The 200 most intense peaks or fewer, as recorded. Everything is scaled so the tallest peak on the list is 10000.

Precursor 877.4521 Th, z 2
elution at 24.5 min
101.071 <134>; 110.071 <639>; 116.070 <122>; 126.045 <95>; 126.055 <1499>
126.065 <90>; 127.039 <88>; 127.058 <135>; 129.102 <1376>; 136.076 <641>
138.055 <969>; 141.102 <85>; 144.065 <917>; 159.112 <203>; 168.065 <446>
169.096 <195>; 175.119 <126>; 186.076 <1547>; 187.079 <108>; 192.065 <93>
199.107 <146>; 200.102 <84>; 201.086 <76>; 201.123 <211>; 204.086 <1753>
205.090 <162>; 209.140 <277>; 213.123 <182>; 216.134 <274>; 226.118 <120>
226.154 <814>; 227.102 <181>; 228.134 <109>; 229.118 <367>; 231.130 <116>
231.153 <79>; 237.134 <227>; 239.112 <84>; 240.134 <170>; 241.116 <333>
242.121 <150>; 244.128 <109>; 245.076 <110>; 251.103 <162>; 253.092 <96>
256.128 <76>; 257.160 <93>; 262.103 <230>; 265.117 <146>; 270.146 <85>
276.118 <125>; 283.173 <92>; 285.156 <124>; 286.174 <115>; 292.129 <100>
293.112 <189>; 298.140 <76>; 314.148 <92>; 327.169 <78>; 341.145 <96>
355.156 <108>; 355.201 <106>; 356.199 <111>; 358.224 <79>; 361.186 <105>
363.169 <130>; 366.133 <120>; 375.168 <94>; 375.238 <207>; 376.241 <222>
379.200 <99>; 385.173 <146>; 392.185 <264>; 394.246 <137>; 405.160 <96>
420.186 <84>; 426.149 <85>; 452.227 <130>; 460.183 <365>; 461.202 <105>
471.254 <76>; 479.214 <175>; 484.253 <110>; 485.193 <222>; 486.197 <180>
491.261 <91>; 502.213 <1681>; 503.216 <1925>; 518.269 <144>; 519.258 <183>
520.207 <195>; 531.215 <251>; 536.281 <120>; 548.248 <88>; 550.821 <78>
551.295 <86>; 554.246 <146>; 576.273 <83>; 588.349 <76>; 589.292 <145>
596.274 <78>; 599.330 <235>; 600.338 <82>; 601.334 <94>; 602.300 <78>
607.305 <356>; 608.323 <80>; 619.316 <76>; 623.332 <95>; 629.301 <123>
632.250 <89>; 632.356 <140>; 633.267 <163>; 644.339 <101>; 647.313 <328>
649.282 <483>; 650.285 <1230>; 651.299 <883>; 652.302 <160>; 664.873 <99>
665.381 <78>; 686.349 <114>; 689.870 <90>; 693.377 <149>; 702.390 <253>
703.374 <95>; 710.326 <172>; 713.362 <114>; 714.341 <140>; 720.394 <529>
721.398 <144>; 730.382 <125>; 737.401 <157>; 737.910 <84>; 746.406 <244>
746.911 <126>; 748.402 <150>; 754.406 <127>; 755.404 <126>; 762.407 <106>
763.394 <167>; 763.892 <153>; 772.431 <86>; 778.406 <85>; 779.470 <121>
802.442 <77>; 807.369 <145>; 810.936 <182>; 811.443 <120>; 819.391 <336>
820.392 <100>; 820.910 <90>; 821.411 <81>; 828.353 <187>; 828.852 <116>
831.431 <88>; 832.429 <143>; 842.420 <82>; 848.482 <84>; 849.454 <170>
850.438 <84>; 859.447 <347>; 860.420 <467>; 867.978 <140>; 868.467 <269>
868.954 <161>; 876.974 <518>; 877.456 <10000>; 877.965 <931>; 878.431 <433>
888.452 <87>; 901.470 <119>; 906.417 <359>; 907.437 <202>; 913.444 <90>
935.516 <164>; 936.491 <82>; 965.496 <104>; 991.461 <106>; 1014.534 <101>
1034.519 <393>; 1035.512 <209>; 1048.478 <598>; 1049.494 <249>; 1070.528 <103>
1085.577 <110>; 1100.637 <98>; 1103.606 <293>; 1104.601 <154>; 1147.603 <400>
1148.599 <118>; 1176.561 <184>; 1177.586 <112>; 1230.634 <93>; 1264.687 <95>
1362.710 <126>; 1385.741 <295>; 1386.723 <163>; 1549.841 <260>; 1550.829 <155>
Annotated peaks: Imm-Y = 136.076 | a2 = 201.123 | b2 = 229.118 | y2-H2O = 245.076 | int(SPA) = 256.128 | int(YSK-H2O) = 361.186 | int(YSK) = 379.200 | b3 = 392.185 | int(PAPK) = 394.246 | y3 = 426.149 | b4-H2O = 461.202 | b4 = 479.214 | y4 = 554.246 | b5-H2O = 589.292 | b5 = 607.305 | y5 = 651.299 | y5 isotope = 652.302 | b12++ = 664.873 | b12++ isotope = 665.381 | int(PAPKYE) = 686.349 | b6-H2O = 702.390 | b6-NH3 = 703.374 | b6 = 720.394 | b6 isotope = 721.398 | b13-H2O++ = 737.401 | b13++ = 746.406 | b13++ isotope = 746.911 | y13-H2O++ = 754.406 | y13++ = 763.394 | y13++ isotope = 763.892 | b14++ = 810.936 | b14++ isotope = 811.443 | y7 = 819.391 | y7 isotope = 820.392 | y14++ = 820.910 | y14++ isotope = 821.411 | b7 = 848.482 | parent-NH3++ = 868.954 | parent++ = 877.456 | parent++ isotope = 877.965 | y8 = 906.417 | b8 = 935.516 | y9 = 1034.519 | b10 = 1103.606 | b10 isotope = 1104.601 | y10 = 1147.603 | y10 isotope = 1148.599 | y12 = 1362.710
Best match: IDYSKIKSPAPKYED, 99%
PTMs: none; Formula: C80H124N18O26; Calculated mass: 1752.8934 Da; Precursor mass error: -2.1 ppm; Bonds covered: 13 of 14; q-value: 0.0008; Protein: Putative mitochondrial NADH dehydrogenase (Ubiquinone) 1 alpha subcomplex (Q0PXZ1); Protein's organism: Diaphorina citri; Order not shown by the fragments: P9-A10

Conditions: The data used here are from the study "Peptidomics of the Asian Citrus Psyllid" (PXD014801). Sample origin: Diaphorina citri. Protease: none. The mass spectrometer used for acquisition was Orbitrap Fusion Lumos.